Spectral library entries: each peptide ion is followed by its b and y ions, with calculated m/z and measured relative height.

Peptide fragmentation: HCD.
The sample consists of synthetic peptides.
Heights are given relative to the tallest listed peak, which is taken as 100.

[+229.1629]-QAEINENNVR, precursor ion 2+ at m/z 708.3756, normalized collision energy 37
'175.119','73.00' (y(1))
'274.187','15.00' (y(2))
'358.229','81.98' (b(1))
'388.230','9.00' (y(3))
'429.266','37.01' (b(2))
'502.273','50.00' (y(4))
'558.308','100.00' (b(3))
'631.316','10.00' (y(5))
'671.393','54.98' (b(4))
'745.359','25.00' (y(6))
'785.435','47.00' (b(5))
'858.443','42.99' (y(7))
'914.478','38.99' (b(6))
'987.485','24.00' (y(8))
'1028.521','21.00' (b(7))
'1058.522','64.99' (y(9))
'1142.564','25.00' (b(8))

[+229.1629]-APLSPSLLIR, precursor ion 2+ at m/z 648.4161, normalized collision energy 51
'175.119','100.00' (y(1))
'288.203','15.00' (y(2))
'301.207','98.00' (b(1))
'393.248','8.00' (y(7)++)
'398.260','17.00' (b(2))
'401.287','8.00' (y(3))
'511.344','41.99' (b(3))
'514.371','8.00' (y(4))
'598.376','60.99' (b(4))
'601.403','5.00' (y(5))
'695.429','2.00' (b(5))
'698.456','14.00' (y(6))
'782.461','26.00' (b(6))
'785.488','9.00' (y(7))
'895.545','3.00' (b(7))
'898.572','4.00' (y(8))
'995.625','9.00' (y(9))

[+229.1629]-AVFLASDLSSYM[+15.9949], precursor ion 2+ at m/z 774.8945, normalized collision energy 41
'166.053','100.00' (y(1))
'301.207','37.01' (b(1))
'329.117','37.99' (y(2))
'400.276','56.01' (b(2))
'416.149','3.00' (y(3))
'547.344','87.01' (b(3))
'660.428','75.98' (b(4))
'731.465','40.99' (b(5))
'818.497','11.00' (b(6))
'933.524','74.02' (b(7))
'1046.608','6.00' (b(8))
'1133.640','2.00' (b(9))

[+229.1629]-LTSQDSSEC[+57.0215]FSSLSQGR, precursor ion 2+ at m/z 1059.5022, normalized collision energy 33
'175.119','25.00' (y(1))
'232.140','11.00' (y(2))
'343.254','75.98' (b(1))
'360.199','10.00' (y(3))
'444.302','36.01' (b(2))
'447.231','18.01' (y(4))
'531.334','18.01' (b(3))
'560.315','7.00' (y(5))
'647.347','14.00' (y(6))
'659.393','22.00' (b(4))
'734.379','15.00' (y(7))
'774.419','100.00' (b(5))
'861.452','13.00' (b(6))
'881.448','13.00' (y(8))
'948.484','8.00' (b(7))
'1041.478','35.01' (y(9))
'1077.526','21.00' (b(8))
'1170.521','8.00' (y(10))
'1237.557','12.00' (b(9))
'1257.553','9.00' (y(11))
'1344.585','54.00' (y(12))
'1384.625','8.00' (b(10))
'1459.612','11.00' (y(13))
'1471.657','7.00' (b(11))
'1587.670','3.00' (y(14))
'1674.702','8.00' (y(15))
'1775.750','11.00' (y(16))

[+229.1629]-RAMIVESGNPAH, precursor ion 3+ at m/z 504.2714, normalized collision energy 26
'156.077','77.00' (y(1))
'227.114','1.00' (y(2))
'324.167','10.00' (y(3))
'400.754','4.00' (b(5)++)
'465.276','6.00' (b(6)++)
'508.792','1.00' (b(7)++)
'537.302','7.00' (b(8)++)
'582.263','2.00' (y(6))
'594.324','93.02' (b(9)++)
'642.850','21.00' (b(10)++)
'678.369','100.00' (b(11)++)
'711.306','2.00' (y(7))
'800.501','1.00' (b(5))
'1073.598','1.00' (b(8))
'1187.640','8.00' (b(9))